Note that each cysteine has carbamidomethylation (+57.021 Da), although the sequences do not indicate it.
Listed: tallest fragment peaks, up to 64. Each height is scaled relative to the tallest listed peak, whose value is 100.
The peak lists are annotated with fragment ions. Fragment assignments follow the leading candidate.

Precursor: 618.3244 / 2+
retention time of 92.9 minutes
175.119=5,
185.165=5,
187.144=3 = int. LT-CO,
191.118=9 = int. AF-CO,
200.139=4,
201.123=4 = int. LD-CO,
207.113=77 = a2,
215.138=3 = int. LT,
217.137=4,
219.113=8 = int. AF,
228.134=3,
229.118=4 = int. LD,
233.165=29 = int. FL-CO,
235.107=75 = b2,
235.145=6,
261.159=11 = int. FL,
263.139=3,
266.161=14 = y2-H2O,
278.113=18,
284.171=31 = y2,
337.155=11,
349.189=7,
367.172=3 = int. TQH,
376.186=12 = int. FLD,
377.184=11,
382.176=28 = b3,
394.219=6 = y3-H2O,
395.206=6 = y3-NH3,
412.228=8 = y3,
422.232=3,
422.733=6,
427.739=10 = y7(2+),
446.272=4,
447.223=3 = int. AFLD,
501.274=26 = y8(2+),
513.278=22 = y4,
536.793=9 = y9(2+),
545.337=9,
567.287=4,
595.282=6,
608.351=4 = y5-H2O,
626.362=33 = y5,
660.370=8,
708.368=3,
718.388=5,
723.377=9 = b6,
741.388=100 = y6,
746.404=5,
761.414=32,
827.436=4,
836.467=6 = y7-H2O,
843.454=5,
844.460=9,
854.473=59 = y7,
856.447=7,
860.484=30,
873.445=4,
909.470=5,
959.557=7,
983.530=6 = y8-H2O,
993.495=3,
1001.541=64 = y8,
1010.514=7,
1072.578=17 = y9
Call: YAFLDLTQHK
Confidence in the match: confident, 99%
Competing matches: -
Chemical formula: C58H86N14O16
Monoisotopic mass: 1234.6346 Da
Backbone bonds with an ion: 8 of 9
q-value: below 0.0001
Observed mass: 1234.634 Da
Probable co-eluting peptide: GGYVVTDVTLGR, 2+, precursor 618.83. Ions: y1 at 175.119; b3 at 278.113; b4 at 377.184; y4 at 446.272; y5 at 545.337; y6 at 660.370; y7 at 761.414; y8 at 860.484; y9 at 959.557

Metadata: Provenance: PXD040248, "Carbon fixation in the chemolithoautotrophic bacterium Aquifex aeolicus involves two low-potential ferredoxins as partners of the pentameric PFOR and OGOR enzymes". The sample comes from Aquifex aeolicus. Sample details: strain: VF5; material: cells; medium: SME mineral medium with thiosulfate under H2/CO2; time: late exponential phase; extract: total protein extract (5% SDS), S-Trap digestion. The sample was digested using trypsin. Run on Q Exactive, fragmented with HCD.